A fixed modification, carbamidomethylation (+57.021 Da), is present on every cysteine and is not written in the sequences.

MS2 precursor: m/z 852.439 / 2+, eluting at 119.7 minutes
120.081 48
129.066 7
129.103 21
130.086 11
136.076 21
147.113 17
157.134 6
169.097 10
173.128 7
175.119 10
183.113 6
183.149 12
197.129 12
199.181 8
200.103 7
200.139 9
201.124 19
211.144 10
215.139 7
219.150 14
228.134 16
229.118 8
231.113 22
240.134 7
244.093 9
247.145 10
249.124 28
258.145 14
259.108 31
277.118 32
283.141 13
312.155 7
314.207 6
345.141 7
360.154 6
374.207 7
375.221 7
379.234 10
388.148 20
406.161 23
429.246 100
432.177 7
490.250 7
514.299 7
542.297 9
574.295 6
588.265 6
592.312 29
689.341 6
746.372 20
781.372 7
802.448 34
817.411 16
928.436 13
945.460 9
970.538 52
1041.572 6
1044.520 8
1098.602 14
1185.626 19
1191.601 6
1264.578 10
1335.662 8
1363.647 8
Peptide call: EFEISGAPAPIYPGQK, probability 0.99
Mods: none
Explained intensity: 68%
Backbone bonds with an ion: 10 of 15
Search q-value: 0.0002
Source protein: ANK_REP_REGION domain-containing protein (CELE_F45F2.10, Q22974)
Species: Caenorhabditis elegans
Measured neutral mass: 1702.863 Da
Order taken from the database: E1-F2, P8-A9, P10-I11, P13-Q15
Peak identities: 120.081 -> imm. F, 129.066 -> int(GA), 129.103 -> y1-H2O, 130.086 -> y1-NH3, 136.076 -> imm. Y, 147.113 -> y1, 169.097 -> int(AP), 173.128 -> int(IS-CO), 183.113 -> int(IS-H2O), 183.149 -> int(PI-CO), 201.124 -> int(IS), 211.144 -> int(PI), 240.134 -> int(APA), 249.124 -> a2, 258.145 -> y2-NH3, 259.108 -> b2-H2O, 277.118 -> b2, 283.141 -> int(PGQ), 374.207 -> int(PIY), 379.234 -> int(PAPI), 388.148 -> b3-H2O, 406.161 -> b3, 429.246 -> y4, 542.297 -> int(PAPIY), 588.265 -> b5-H2O, 592.312 -> y5, 802.448 -> y7, 970.538 -> y9, 1041.572 -> y10, 1098.602 -> y11, 1185.626 -> y12

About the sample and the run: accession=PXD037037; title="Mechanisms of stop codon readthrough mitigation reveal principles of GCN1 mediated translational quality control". The study's record names Caenorhabditis elegans and Homo sapiens. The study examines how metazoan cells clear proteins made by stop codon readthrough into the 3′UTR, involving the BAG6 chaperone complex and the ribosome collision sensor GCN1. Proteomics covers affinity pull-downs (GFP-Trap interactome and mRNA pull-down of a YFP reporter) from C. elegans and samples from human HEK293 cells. Enzyme used for proteolysis: trypsin. Measured on Q Exactive HF (HCD).